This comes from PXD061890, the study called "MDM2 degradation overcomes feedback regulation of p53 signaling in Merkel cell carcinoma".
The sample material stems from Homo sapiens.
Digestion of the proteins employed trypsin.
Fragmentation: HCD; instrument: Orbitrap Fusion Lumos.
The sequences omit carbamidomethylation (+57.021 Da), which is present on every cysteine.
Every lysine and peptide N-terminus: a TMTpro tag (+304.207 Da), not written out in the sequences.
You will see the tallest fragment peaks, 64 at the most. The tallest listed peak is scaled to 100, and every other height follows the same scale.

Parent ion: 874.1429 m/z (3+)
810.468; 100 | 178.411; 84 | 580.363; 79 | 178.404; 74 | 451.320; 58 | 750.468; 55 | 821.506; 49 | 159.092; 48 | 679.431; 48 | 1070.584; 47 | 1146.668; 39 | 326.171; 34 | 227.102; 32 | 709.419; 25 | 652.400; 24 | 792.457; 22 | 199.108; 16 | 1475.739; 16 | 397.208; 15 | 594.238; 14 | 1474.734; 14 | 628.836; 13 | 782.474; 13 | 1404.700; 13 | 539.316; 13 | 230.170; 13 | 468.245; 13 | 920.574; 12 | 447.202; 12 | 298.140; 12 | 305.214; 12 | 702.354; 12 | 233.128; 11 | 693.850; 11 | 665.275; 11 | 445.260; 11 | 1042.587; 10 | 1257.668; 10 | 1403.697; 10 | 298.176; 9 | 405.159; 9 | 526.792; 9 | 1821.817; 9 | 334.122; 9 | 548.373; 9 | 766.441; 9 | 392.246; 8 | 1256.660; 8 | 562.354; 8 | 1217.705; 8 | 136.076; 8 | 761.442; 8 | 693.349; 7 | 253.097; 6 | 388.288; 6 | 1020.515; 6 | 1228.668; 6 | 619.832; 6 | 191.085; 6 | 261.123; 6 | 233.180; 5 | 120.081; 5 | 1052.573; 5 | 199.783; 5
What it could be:
1) SFIGTPYWM(+15.99)APEVAAVEK (fairly confident)
PTMs: oxidation on M9
Elemental formula: C110[13C]14H188N22[15N]4O33S
Calculated monoisotopic mass: 2619.3904 Da
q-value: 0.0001
Species: Homo sapiens
Neutral mass: 2619.407 Da
Residues the ladder does not order: P6-Y7, P11-E12
Explained peaks:
Imm-F 120.081
Imm-Y 136.076
Imm-W 159.092
internal TP 199.108
internal PE 227.102
internal PY-CO 233.128
internal PY 261.123
internal APE 298.140
cleaved tag 305.214
internal PEV 326.171
internal WM(+15.99) 334.122
b1 392.246
internal APEV 397.208
internal WM(+15.99)A 405.159
internal PYW 447.202
y1 451.320
internal PEVAA 468.245
b2 539.316
y2-H2O 562.354
y2 580.363
internal PYWM(+15.99) 594.238
b3 652.400
internal PYWM(+15.99)A 665.275
y3 679.431
b4 709.419
y4 750.468
a5 782.474
b5-H2O 792.457
b5 810.468
y5 821.506
y6 920.574
a7 1042.587
b7-H2O 1052.573
b7 1070.584
y8 1146.668
y9 1217.705
a8 1228.668
b8 1256.660
b8 isotope 1257.668
b9 1403.697
b9 isotope 1404.700
b10 1474.734
b10 isotope 1475.739